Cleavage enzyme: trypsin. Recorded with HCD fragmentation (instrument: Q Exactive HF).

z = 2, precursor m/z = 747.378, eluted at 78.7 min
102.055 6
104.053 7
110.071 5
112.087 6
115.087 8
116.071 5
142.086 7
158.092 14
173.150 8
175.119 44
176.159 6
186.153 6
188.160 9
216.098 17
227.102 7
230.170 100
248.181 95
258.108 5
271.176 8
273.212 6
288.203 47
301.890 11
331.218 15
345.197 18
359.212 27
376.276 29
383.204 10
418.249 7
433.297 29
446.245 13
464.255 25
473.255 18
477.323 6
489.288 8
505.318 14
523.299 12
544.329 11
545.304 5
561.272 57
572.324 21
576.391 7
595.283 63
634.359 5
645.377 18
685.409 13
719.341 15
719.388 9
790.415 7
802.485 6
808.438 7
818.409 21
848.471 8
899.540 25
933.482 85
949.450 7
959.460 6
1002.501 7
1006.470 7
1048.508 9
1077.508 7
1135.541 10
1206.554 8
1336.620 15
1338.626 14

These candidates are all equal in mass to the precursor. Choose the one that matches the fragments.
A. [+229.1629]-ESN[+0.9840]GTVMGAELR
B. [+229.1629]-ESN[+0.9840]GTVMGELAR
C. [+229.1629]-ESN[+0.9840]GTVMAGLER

Select A ([+229.1629]-ESN[+0.9840]GTVMGAELR).

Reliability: 99%
What each peak is:
102.055: imm E
104.053: imm M
112.087: imm R-NH3
158.092: y1-NH3
175.119: y1
230.170: whole tag
258.108: int. GAE
271.176: y2-NH3
288.203: y2
331.218: a1
359.212: b1
418.249: a2
446.245: b2
545.304: y5
561.272: b3
719.341: b5
790.415: a6
818.409: b6
933.482: y9
949.450: b7
1006.470: b8
1048.508: y10
1077.508: b9
1135.541: y11
1206.554: b10